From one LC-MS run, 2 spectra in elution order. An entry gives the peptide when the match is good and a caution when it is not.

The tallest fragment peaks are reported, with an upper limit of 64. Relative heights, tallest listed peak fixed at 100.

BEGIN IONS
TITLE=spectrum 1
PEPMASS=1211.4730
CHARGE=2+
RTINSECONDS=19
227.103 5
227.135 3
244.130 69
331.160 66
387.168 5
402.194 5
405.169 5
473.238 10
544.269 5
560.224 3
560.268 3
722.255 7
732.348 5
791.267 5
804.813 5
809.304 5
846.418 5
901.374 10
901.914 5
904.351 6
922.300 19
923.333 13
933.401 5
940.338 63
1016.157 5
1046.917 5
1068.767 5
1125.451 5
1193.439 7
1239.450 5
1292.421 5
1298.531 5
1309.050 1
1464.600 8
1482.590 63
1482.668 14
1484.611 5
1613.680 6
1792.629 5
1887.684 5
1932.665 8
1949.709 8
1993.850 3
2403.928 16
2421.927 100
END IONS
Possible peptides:
1. GPYSSDDSMPSS(ph)PTSNTSAAASPQ (confidence 80%)
2. GPYSSDDSMPSSPTS(ph)NTSAAASPQ (confidence 10%)
Ions assigned (top candidate):
| m/z | ion |
|---|---|
| 2421.927 | p |
| 244.130 | y2 |
| 331.160 | y3 |
| 1482.590 | y15 |
| 940.338 | b9 |
| 473.238 | y5 |
| 1464.600 | y15-18 |
| 1932.665 | b19-17 |
| 1949.709 | b19 |
| 1193.439 | b12-98 |
| 722.255 | b7 |
| 1613.680 | y16 |
| 227.103 | y2-17 |
| 387.168 | b4-18 |
| 402.194 | y4 |
| 405.169 | b4 |
| 544.269 | y6 |
| 732.348 | y8 |
| 809.304 | b8 |
| 1298.531 | y13 |

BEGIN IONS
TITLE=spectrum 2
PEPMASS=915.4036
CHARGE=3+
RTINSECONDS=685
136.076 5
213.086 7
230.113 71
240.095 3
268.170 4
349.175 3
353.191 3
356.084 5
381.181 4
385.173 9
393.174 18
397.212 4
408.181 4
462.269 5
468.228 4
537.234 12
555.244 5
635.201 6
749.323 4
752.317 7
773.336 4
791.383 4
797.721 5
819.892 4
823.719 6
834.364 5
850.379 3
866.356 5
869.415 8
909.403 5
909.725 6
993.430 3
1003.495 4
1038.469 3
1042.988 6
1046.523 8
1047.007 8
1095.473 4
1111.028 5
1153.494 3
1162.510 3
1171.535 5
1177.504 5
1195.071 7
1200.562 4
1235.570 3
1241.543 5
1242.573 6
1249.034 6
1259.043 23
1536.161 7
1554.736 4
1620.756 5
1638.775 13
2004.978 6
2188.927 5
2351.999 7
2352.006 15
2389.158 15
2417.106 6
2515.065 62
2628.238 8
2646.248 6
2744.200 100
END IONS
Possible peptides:
1. TAAHSSPPRGPSY(ph)NPSTGGTANYYPN (confidence 60%)
2. something else (confidence 40%)
Ions assigned:
| m/z | ion |
|---|---|
| 230.113 | y2 |
| 2515.065 | b24 |
| 393.174 | y3 |
| 2352.006 | b23 |
| 537.234 | b6-18 |
| 213.086 | y2-17 |
| 752.317 | b14(2+) |
| 1249.034 | b24-18(2+) |
| 909.725 | p-17(3+) |
| 909.403 | p-18(3+) |
| 136.076 | imm. Y |
| 2188.927 | b22 |
| 1241.543 | y12 |
| 555.244 | b6 |
| 1095.473 | y20(2+) |
| 468.228 | b5 |
| 381.181 | b4 |
| 353.191 | a4 |
| 993.430 | b20-18(2+) |

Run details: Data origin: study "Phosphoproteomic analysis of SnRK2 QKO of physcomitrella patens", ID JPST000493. The study looks for phosphoproteins that act downstream of SnRK2 protein kinases in abscisic acid (ABA) signalling in the moss Physcomitrella patens. Phosphoproteomes of a SnRK2 quadruple knockout mutant were measured by label-free LC-MS/MS, presumably alongside wild type. Sample conditions: organism: Physcomitrella patens. The peptides result from digestion with trypsin. Acquisition was done on TripleTOF 5600.